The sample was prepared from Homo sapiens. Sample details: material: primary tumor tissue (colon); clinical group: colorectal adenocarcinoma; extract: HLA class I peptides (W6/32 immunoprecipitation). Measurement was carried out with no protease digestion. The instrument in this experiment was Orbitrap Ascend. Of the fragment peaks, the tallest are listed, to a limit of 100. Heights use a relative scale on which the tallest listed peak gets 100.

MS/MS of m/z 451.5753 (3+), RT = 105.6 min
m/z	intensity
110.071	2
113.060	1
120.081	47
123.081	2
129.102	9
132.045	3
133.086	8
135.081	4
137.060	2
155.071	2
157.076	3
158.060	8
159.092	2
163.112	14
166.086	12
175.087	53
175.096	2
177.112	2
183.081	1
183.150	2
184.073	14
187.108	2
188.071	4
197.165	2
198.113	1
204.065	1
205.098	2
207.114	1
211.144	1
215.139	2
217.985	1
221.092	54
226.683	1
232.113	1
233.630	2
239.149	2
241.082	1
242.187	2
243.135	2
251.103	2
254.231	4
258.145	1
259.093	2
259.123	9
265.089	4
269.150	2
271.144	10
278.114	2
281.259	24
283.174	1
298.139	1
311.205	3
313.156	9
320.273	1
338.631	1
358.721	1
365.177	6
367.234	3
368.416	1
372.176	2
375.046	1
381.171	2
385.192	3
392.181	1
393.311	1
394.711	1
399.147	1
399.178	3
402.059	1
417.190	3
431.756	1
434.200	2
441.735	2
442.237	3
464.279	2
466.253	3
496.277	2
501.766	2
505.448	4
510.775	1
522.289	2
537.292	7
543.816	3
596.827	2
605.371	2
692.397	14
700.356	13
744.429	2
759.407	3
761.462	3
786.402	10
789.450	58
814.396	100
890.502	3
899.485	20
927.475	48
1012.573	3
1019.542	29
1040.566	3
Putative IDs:
1. RTHAAYNLLFF (high)
Cleavages seen: 8 of 10 | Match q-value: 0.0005 | From protein: BOS complex subunit NCLN (NCLN, Q969V3) | Protein positions: 263-273 | Species: Homo sapiens | Observed mass: 1351.704 Da
Peak annotations: 110.071 is imm. H, 120.081 is imm. F, 166.086 is y1, 198.113 is b3 2+, 233.630 is b4 2+, 269.150 is b5 2+, 313.156 is y2, 466.253 is b4, 537.292 is b5, 700.356 is b6, 786.402 is a7, 814.396 is b7, 899.485 is a8, 927.475 is b8, 1012.573 is a9, 1040.566 is b9